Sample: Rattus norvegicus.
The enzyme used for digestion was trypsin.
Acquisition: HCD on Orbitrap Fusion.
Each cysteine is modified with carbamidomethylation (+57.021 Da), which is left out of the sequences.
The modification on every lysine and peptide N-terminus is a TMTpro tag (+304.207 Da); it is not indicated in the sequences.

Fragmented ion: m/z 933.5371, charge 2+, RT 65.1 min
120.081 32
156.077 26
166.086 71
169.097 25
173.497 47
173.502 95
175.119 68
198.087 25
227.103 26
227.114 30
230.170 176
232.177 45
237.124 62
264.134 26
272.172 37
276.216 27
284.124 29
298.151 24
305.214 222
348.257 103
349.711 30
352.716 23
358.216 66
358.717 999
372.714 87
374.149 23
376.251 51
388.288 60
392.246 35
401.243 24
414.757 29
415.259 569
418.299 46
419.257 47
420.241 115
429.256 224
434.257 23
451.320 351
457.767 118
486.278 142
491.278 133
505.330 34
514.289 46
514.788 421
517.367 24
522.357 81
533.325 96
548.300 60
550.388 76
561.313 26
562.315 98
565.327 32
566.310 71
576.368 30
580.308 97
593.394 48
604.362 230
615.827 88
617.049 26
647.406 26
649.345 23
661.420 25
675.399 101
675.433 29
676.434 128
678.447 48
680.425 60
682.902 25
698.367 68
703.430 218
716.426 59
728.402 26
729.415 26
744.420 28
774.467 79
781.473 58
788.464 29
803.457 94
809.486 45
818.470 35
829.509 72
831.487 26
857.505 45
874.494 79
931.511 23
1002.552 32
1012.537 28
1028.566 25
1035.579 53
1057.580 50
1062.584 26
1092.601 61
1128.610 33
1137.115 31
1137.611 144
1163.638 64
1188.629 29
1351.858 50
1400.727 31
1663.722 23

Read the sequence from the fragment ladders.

The precursor at m/z 933.5371 with charge 2+ has a neutral mass of 1865.060 Da.

Take water plus a proton (19.018) as the start and read the y series from the C-terminus:
y1 451.320: +432.302 = K(+304.21)
y2 550.388: +99.068 = V
y3 678.447: +128.059 = Q
y4 809.486: +131.039 = M
y6 1035.579: +226.093 = a gap that fits E + P (order open)
y7 1092.601: +57.022 = G
y8 1163.638: +71.037 = A
Intact peptide (MH+) less the final y ion: 702.43 = a gap that this step does not resolve

b series, N-terminal residue first, counted from a proton (1.007):
b1 420.241: +419.234 = D with the terminal +304.21
b2 533.325: +113.084 = L/I
b3 604.362: +71.037 = A
b4 703.430: +99.068 = V
b5 774.467: +71.037 = A
b6 831.487: +57.020 = G
b8 1057.580: +226.093 = a gap that fits E + P (order open)
b9 1188.629: +131.049 = M
Last b ion to MH+ minus water: 659.43 = a gap that this step does not resolve

These singly charged ions give only part of the sequence: DLAVAG<226.093>MQVK. L is written for L/I.

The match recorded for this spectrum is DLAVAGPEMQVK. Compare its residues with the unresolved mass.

- PE: calculated 226.095, observed 226.093
Peptide mass: 1865.058 Da (calculated).

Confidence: 99%
What each peak is:
284.124 int(GPE)
305.214 intact tag
392.246 a1
420.241 b1
451.320 y1
505.330 a2
533.325 b2
550.388 y2
576.368 a3
604.362 b3
661.420 y3-NH3
675.433 a4
678.447 y3
703.430 b4
774.467 b5
809.486 y4
831.487 b6
1035.579 y6
1057.580 b8
1092.601 y7
1163.638 y8
1188.629 b9